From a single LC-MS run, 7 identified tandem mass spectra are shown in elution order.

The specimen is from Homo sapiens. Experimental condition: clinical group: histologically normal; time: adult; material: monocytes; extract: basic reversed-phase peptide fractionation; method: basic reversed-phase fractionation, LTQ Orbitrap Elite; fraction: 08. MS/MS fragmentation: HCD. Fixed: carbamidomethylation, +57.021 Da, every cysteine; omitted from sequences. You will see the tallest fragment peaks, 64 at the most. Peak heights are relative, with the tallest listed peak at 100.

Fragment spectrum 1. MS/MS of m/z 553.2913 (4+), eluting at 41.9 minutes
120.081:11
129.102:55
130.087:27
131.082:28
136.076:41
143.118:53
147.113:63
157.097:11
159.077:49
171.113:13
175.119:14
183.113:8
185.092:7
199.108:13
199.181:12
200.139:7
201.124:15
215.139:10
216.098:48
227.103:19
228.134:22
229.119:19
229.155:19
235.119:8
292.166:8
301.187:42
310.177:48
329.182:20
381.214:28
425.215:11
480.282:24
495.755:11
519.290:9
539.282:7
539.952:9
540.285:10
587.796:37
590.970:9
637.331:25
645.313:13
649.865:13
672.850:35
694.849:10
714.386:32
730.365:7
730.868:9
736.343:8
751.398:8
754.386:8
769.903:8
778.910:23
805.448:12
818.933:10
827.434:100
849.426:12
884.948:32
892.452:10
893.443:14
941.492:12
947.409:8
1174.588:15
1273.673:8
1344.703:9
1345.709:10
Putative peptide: TGGIIDPEESHRLPVEVAYK
Conf.: 0.99
PTMs: none
Chemical formula: C98H156N26O32
Mass error: -0.8 ppm
Matched intensity: 69%
Protein match: Plectin (PLEC, Q15149)
Observed mass: 2209.136 Da
Annotated peaks:
y1: 147.113
y2: 310.177
y3: 381.214
y4: 480.282
y7: 805.448
y11^2: 649.865
y12^2: 714.386
y13^2: 778.910
y14^2: 827.434
y15^2: 884.948
y16^2: 941.492
b2: 159.077
b3: 216.098
b4: 329.182
y1-H2O: 129.102
y1-NH3: 130.087
y2-H2O: 292.166
y13-H2O^2: 769.903
b6-H2O: 539.282
b13-NH3^2: 694.849
a2: 131.082
a4: 301.187
internal GI-CO: 143.118
internal GI: 171.113
internal PE-CO: 199.108
internal ID-CO: 201.124
internal PE: 227.103
internal GGI: 228.134
internal ID: 229.119
internal PEESHR: 736.343
imm Y: 136.076

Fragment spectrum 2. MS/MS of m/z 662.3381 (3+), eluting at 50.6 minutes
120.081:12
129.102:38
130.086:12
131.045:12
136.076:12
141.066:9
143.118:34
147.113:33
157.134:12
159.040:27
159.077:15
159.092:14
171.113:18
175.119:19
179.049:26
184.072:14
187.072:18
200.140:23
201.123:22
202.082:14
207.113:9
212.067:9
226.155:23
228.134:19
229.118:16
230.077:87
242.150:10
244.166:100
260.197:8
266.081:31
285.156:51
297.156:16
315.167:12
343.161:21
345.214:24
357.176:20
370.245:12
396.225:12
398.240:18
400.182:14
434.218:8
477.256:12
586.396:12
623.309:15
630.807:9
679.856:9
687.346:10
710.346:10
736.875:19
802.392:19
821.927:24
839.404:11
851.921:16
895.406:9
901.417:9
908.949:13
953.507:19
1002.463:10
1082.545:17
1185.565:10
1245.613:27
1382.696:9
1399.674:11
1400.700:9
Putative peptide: [Carbamyl]-DALGLNIYEHDDKLTPK
Conf.: 0.99
PTMs: carbamylation on the N-terminus
Chemical formula: C87H137N23O30
Mass error: +1.2 ppm
Matched intensity: 63%
Protein match: Radixin (RDX, P35241)
Observed mass: 1983.992 Da
Annotated peaks:
y1: 147.113
y2: 244.166
y3: 345.214
y5: 586.396
y8: 953.507
y8^2: 477.256
y9: 1082.545
y10: 1245.613
y10^2: 623.309
y11^2: 679.856
y12^2: 736.875
y14^2: 821.927
b1: 159.040
b2: 230.077
b3: 343.161
b4: 400.182
y1-H2O: 129.102
y1-NH3: 130.086
y2-H2O: 226.155
b2-H2O: 212.067
a1: 131.045
a2: 202.082
a3: 315.167
internal LG-CO: 143.118
internal LG: 171.113
internal LN-CO: 200.140
internal LN: 228.134
internal ALG: 242.150
internal GLN: 285.156
internal LGLN: 398.240
imm Y: 136.076

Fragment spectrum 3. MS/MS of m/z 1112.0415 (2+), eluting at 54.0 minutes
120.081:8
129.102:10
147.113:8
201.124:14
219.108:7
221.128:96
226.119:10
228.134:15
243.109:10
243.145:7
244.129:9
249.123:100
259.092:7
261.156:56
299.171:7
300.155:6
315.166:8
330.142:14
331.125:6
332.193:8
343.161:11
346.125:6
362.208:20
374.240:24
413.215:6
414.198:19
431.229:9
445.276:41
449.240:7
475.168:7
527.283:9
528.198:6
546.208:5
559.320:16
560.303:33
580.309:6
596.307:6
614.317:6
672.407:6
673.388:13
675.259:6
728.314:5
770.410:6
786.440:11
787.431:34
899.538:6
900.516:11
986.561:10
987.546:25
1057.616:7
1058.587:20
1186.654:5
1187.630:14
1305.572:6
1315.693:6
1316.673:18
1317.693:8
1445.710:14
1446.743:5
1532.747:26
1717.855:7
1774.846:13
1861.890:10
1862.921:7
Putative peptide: TFLSGGQSEEEASINLN[Deamidated]AINK
Conf.: 0.95
PTMs: deamidation on N17
Chemical formula: C94H151N25O37
Mass error: -0.8 ppm
Matched intensity: 81%
Protein match: Fructose-bisphosphate aldolase A (ALDOA, P04075)
Observed mass: 2222.068 Da
Annotated peaks:
y1: 147.113
y2: 261.156
y3: 374.240
y4: 445.276
y5: 560.303
y6: 673.388
y7: 787.431
y8: 900.516
y9: 987.546
y10: 1058.587
y11: 1187.630
y12: 1316.673
y13: 1445.710
y14: 1532.747
y17: 1774.846
y18: 1861.890
b2: 249.123
b3: 362.208
b4: 449.240
y1-H2O: 129.102
y2-H2O: 243.145
y2-NH3: 244.129
y7-NH3: 770.410
b4-H2O: 431.229
b13-H2O: 1305.572
a2: 221.128
internal LS: 201.124
internal IN: 228.134
internal GGQ: 243.109
internal EE: 259.092
internal AIN: 299.171
internal LN[Deamidated]A: 300.155
internal SIN: 315.166
internal SGGQ: 330.142
internal NLN[Deamidated]: 343.161
internal SEE: 346.125
internal NLN[Deamidated]A: 414.198
internal SEEE: 475.168
imm F: 120.081

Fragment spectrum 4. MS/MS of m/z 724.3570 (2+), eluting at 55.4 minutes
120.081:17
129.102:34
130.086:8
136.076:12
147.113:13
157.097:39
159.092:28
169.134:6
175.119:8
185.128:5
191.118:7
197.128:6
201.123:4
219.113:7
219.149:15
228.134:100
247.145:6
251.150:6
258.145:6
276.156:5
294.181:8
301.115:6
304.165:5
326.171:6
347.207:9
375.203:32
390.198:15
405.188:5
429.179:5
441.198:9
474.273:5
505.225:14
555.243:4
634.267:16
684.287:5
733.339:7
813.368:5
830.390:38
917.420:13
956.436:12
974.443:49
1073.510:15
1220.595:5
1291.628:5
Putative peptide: [Carbamyl]-IAFVGSPVEDNEK
Conf.: 0.99
PTMs: carbamylation on the N-terminus
Chemical formula: C63H98N16O23
Mass error: +0.3 ppm
Matched intensity: 85%
Protein match: 26S proteasome non-ATPase regulatory subunit 4 (PSMD4, P55036)
Observed mass: 1446.699 Da
Annotated peaks:
y1: 147.113
y2: 276.156
y3: 390.198
y4: 505.225
y5: 634.267
y6: 733.339
y7: 830.390
y8: 917.420
y9: 974.443
y10: 1073.510
y12: 1291.628
b1: 157.097
b2: 228.134
b3: 375.203
b4: 474.273
y1-NH3: 130.086
y2-H2O: 258.145
y7-NH3: 813.368
y9-H2O: 956.436
a1: 129.102
a3: 347.207
internal PV-CO: 169.134
internal AF-CO: 191.118
internal PV: 197.128
internal AF: 219.113
internal FV-CO: 219.149
internal FV: 247.145
internal FVG: 304.165
internal PVE: 326.171
internal PVED: 441.198
internal PVEDN: 555.243
internal PVEDNE: 684.287
imm F: 120.081

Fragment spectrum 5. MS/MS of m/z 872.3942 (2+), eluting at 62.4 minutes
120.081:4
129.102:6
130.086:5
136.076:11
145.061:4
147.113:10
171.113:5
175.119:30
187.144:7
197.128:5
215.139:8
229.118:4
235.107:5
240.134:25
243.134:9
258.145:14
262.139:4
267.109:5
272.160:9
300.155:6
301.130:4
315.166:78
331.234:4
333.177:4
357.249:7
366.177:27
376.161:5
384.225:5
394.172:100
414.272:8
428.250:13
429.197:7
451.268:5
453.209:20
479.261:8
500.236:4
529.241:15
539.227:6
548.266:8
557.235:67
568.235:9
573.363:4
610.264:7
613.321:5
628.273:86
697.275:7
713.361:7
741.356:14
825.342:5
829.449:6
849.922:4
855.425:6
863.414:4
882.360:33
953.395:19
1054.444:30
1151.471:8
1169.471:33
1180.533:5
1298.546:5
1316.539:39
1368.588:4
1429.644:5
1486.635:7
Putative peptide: [Carbamyl]-TLGLFDTAGQEDYDR
Conf.: 0.99
PTMs: carbamylation on the N-terminus
Chemical formula: C74H110N20O29
Mass error: -0.5 ppm
Matched intensity: 42%
Protein match: Cell division control protein 42 homolog (CDC42, P60953)
Observed mass: 1742.774 Da
Annotated peaks:
y1: 175.119
y3: 453.209
y4: 568.235
y5: 697.275
y6: 825.342
y7: 882.360
y8: 953.395
y9: 1054.444
y10: 1169.471
y11: 1316.539
y13: 1486.635
b1: 145.061
b2: 258.145
b3: 315.166
b4: 428.250
b2-H2O: 240.134
internal LG: 171.113
imm F: 120.081
imm Y: 136.076

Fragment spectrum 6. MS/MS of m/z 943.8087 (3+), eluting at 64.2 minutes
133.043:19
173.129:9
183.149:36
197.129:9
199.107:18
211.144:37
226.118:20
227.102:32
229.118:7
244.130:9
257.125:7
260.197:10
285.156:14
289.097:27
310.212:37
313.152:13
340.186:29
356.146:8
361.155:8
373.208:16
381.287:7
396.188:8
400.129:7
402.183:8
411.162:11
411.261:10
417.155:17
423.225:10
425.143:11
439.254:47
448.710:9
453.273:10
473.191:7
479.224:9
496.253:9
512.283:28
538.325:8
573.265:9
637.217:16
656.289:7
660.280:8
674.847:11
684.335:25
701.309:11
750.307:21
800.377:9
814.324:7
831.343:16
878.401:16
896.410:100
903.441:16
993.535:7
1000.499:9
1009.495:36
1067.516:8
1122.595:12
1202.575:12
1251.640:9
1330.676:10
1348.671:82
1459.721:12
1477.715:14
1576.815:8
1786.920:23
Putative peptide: [Carbamyl]-SICQQNGIVPIVEPEILPDGDHDLK
Conf.: 0.99
PTMs: carbamylation on the N-terminus
Chemical formula: C122H197N33O42S
Mass error: +1.0 ppm
Matched intensity: 77%
Observed mass: 2828.404 Da
Annotated peaks:
y2: 260.197
y4: 512.283
y6: 684.335
y8: 896.410
y8^2: 448.710
y9: 1009.495
y10: 1122.595
y11: 1251.640
y12: 1348.671
y12^2: 674.847
y13: 1477.715
y14: 1576.815
y16: 1786.920
b2: 244.130
b5: 660.280
b7: 831.343
y8-H2O: 878.401
y9-H2O^2: 496.253
y12-H2O: 1330.676
y13-H2O: 1459.721
b2-H2O: 226.118
b7-NH3: 814.324
internal PI-CO: 183.149
internal VP: 197.129
internal EP-CO: 199.107
internal PI: 211.144
internal EP: 227.102
internal VE: 229.118
internal QQ: 257.125
internal NGI: 285.156
internal CQ: 289.097
internal IVP: 310.212
internal PEI: 340.186
internal EPE: 356.146
internal ICQ: 402.183
internal CQQ: 417.155
internal DGDH: 425.143
internal PIVE: 439.254
internal PEIL: 453.273
imm C(cam): 133.043

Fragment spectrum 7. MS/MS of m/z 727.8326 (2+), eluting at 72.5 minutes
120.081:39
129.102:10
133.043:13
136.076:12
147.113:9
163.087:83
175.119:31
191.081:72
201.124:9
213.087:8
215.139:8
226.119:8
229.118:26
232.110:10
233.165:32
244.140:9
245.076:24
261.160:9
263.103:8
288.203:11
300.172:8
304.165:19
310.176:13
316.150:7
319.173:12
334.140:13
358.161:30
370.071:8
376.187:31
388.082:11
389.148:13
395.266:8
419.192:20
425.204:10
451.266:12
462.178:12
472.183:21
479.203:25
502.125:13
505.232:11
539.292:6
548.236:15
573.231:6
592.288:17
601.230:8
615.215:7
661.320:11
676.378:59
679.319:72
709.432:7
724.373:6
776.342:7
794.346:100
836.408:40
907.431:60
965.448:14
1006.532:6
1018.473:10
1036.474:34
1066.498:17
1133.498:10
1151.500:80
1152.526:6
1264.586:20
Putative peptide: [Carbamyl]-FIDEIDSLCGSR
Conf.: 0.99
PTMs: carbamylation on the N-terminus
Chemical formula: C60H95N17O23S
Mass error: -0.1 ppm
Matched intensity: 64%
Protein match: Vacuolar protein sorting-associated protein 4B (VPS4B, O75351)
Observed mass: 1453.651 Da
Annotated peaks:
y1: 175.119
y3: 319.173
y4: 479.203
y5: 592.288
y6: 679.319
y7: 794.346
y8: 907.431
y9: 1036.474
y10: 1151.500
y11: 1264.586
b1: 191.081
b2: 304.165
b3: 419.192
b4: 548.236
b5: 661.320
b6: 776.342
y2-H2O: 244.140
y4-NH3: 462.178
y10-H2O: 1133.498
a1: 163.087
internal SL: 201.124
internal ID: 229.118
internal DE: 245.076
internal IDS: 316.150
internal IDE: 358.161
imm F: 120.081
imm C(cam): 133.043